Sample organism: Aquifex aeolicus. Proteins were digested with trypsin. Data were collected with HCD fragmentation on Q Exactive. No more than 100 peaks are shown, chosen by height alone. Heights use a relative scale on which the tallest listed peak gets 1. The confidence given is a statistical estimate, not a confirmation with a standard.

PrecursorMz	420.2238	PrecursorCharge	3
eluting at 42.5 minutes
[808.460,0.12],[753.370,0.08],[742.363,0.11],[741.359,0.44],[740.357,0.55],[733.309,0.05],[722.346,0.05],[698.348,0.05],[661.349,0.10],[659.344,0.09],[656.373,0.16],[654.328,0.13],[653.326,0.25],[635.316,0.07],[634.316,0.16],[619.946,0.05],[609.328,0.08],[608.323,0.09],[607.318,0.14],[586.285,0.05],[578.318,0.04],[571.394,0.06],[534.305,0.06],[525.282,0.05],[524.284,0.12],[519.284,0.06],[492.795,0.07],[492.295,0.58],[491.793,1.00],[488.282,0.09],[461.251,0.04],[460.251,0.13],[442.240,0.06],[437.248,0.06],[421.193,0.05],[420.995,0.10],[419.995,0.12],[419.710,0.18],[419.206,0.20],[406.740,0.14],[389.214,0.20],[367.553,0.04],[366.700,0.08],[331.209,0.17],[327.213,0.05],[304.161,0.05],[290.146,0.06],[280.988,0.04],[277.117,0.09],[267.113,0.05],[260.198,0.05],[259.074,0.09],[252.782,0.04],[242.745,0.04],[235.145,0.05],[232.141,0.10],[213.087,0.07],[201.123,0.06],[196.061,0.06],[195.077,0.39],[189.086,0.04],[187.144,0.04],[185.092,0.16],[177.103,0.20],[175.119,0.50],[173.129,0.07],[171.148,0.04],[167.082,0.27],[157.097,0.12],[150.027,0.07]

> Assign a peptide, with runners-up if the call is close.
EM[+15.9949]GLRPAVVDR
ID confidence: near certain, 99%
Other contenders: none in contention

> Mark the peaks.
175.119 is y1; 290.146 is y2; 389.214 is y3; 488.282 is y4; 656.373 is y6; 406.740 is y7++; 491.793 is y9++; 213.087 is b2-CH4SO; 259.074 is b2-H2O; 753.370 is b7-H2O; 327.213 is int. GLR; 492.295 is y9++ 13C; 492.795 is y9++ 13C2

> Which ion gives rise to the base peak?
Peak m/z 491.793 -> y9++: the last 9 residues (GLRPAVVDR), charge 2+.